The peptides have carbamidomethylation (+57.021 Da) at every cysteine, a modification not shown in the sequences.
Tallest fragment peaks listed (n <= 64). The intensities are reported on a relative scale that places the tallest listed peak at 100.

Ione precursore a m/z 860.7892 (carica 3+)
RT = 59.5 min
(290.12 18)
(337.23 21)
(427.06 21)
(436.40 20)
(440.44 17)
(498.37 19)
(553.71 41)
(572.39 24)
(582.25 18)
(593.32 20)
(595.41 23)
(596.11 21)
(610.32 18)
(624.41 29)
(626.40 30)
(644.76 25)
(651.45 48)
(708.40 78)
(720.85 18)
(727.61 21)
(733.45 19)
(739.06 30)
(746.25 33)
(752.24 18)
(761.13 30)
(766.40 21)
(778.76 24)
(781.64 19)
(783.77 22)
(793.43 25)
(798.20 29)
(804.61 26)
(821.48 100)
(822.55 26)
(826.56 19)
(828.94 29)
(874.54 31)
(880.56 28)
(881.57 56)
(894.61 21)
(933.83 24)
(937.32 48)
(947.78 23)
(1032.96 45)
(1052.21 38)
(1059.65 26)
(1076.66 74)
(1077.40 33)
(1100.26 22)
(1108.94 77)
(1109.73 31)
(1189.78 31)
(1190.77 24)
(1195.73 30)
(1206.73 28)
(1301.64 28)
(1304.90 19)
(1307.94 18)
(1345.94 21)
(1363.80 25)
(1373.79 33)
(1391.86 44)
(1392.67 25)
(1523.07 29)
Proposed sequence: AVGHLDDLPGTLSDLSDLHAHKLR - 0.99
PTMs: none
Molecular formula: C112H182N34O36
Mass error: +0.1 ppm
Intensity explained: 40%
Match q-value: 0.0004
Matched peaks: 337.23: a4; 553.71: y4; 593.32: b6; 595.41: b12++ or y10++; 624.41: y5; 708.40: b7; 821.48: b8; 822.55: b8 iso1; 874.54: y7; 880.56: y16++; 937.32: y17++; 1052.21: y19++; 1076.66: y9 or b11; 1108.94: y20++; 1189.78: y10; 1190.77: y10 iso1; 1304.90: y11; 1391.86: y12; 1392.67: y12 iso1

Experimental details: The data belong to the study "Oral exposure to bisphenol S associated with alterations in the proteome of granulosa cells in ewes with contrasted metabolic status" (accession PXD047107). Origin (species): Ovis aries. The sample: strain: Ile-de-France; material: granulosa cells from preovulatory follicles; fraction: gel band 4. The digestion used trypsin. Acquisition was done on LTQ Orbitrap Velos. Fragment masses are of low resolution, good to about 0.5 m/z.